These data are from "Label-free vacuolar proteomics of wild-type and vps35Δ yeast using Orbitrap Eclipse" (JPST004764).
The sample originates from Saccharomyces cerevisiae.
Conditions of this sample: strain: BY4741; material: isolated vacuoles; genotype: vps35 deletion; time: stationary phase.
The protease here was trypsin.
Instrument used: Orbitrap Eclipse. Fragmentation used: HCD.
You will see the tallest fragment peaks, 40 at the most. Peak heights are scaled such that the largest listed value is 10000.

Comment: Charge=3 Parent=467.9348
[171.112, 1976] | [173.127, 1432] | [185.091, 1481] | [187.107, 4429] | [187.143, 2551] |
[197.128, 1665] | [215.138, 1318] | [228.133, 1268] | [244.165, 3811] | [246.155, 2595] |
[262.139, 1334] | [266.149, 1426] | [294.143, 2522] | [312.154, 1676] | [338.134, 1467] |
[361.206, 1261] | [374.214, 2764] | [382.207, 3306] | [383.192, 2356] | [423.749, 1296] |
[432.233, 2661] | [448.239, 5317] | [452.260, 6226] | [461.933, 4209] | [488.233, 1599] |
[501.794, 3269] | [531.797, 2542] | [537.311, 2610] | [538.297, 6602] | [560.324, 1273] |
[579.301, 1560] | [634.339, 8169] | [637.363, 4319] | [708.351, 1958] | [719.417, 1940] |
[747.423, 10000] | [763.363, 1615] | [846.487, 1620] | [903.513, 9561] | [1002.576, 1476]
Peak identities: 262.14 = y2 | 361.21 = y3 | 448.24 = y4 | 634.34 = y5 | 747.42 = y6 | 374.21 = y6++ | 846.49 = y7 | 423.75 = y7++ | 903.51 = y8 | 452.26 = y8++ | 1002.58 = y9 | 501.79 = y9++ | 537.31 = y10++ | 637.36 = y12++ | 312.15 = b3-NH3 | 382.21 = b4-H2O | 383.19 = b4-NH3 | 538.30 = b6-H2O | 461.93 = precursor-H2O+++ | 171.11 = internal VA | 187.11 = internal SV | 228.13 = internal AVG | 488.23 = internal K(+58.01)SVD
Interpretation: QTVAVGVIK(+58.01)SVDK
Confidence in the match: 75%
Runners-up: none of these (prob. 25%)
Measured neutral mass: 1400.783 Da